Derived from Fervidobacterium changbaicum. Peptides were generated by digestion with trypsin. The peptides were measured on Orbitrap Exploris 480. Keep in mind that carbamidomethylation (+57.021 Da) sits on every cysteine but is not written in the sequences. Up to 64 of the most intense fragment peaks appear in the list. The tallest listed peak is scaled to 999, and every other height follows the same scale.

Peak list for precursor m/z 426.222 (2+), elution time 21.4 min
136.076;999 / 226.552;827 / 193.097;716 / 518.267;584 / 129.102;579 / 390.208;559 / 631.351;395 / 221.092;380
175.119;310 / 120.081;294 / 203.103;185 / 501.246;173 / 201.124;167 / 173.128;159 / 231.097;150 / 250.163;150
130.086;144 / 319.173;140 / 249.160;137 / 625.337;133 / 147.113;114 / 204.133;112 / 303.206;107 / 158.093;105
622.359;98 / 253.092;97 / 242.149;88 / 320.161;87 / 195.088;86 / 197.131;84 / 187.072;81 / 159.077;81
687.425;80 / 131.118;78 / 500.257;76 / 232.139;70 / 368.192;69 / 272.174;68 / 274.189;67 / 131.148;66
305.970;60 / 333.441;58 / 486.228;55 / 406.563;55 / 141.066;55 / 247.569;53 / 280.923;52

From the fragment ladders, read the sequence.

With m/z 426.222 and charge 2+, the precursor has a neutral mass of 850.429 Da.

y series read C-terminus first; origin at water plus a proton (19.018):
y1 175.119: +156.101 = R
y2 232.139: +57.020 = G
y3 319.173: +87.034 = S
y4 390.208: +71.035 = A
y5 518.267: +128.059 = Q
y6 631.351: +113.084 = L/I
Taking the last y ion from MH+ leaves 220.09 = possibly G + Y (order not shown)

Together the steps give {220.09}LQASGR, with each open stretch written as its mass. L = Leu or Ile.

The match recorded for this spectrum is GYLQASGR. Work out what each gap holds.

Gap 220.09 -> GY (220.085)
Calculated mass 850.430 Da; observed 850.429 Da.

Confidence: 99%
What each peak is:
| m/z | ion |
|---|---|
| 136.076 | immonium Y |
| 141.066 | internal-AS-H2O |
| 158.093 | y1-NH3 |
| 159.077 | internal-AS |
| 175.119 | y1 |
| 193.097 | a2 |
| 221.092 | b2 |
| 232.139 | y2 |
| 242.149 | internal-LQ |
| 319.173 | y3 |
| 390.208 | y4 |
| 500.257 | y5-H2O |
| 518.267 | y5 |
| 631.351 | y6 |